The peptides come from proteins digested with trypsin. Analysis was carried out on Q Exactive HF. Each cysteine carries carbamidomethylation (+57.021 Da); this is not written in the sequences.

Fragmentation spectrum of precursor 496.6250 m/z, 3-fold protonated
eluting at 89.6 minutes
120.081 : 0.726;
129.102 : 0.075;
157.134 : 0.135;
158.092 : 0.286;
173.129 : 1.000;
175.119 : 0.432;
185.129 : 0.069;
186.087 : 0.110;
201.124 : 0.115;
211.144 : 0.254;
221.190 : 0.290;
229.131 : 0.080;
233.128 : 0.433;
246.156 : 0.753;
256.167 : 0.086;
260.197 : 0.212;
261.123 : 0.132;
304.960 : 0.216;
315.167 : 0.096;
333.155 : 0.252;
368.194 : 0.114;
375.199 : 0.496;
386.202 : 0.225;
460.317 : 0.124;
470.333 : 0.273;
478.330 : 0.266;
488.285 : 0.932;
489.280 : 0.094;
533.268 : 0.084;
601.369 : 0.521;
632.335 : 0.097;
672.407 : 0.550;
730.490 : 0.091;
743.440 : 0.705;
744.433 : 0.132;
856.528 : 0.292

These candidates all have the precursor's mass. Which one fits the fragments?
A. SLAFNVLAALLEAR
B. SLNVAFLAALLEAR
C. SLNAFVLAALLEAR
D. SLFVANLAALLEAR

C - SLNAFVLAALLEAR.

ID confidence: 99%
Assignments: imm(F) 120.081, int LA-CO 157.134, y1-NH3 158.092, a2 173.129, y1 175.119, int LA 185.129, int NA 186.087, b2 201.124, y2-NH3 229.131, y2 246.156, int LAA 256.167, b3 315.167, int NAF 333.155, b4-H2O 368.194, y3 375.199, b4 386.202, y4 488.285, b5 533.268, y5 601.369, b6 632.335, y6 672.407, y7 743.440, precursor^2 744.433, y8 856.528